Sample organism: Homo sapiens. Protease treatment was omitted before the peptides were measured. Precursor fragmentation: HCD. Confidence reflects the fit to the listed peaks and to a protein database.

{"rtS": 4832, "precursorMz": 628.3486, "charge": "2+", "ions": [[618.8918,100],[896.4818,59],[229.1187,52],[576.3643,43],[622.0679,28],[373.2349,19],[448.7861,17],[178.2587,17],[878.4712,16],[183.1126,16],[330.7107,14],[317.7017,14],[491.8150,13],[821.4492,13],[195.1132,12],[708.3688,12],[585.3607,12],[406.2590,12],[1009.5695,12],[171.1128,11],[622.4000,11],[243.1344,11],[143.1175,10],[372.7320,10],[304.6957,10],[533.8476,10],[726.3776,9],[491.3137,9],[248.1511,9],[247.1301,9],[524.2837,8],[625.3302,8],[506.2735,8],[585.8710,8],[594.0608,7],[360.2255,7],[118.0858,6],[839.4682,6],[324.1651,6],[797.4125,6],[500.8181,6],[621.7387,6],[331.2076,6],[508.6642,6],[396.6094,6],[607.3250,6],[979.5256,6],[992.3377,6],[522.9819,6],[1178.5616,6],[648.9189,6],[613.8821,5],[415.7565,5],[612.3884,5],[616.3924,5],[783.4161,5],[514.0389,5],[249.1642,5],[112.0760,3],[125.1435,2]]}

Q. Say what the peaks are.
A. y1+ (118.0858), y2+ (247.1301), b3+ (324.1651), b5+ (524.2837), b6+ (625.3302), b7+ (726.3776), b8+ (839.4682), b9+ (896.4818), b10+ (1009.5695), y2-H2O+ (229.1187), b5-H2O+ (506.2735), b6-H2O+ (607.3250), b7-H2O+ (708.3688), b8-H2O+ (821.4492), b9-H2O+ (878.4712)

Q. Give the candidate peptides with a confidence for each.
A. VSHSLTTLGLEV, near certain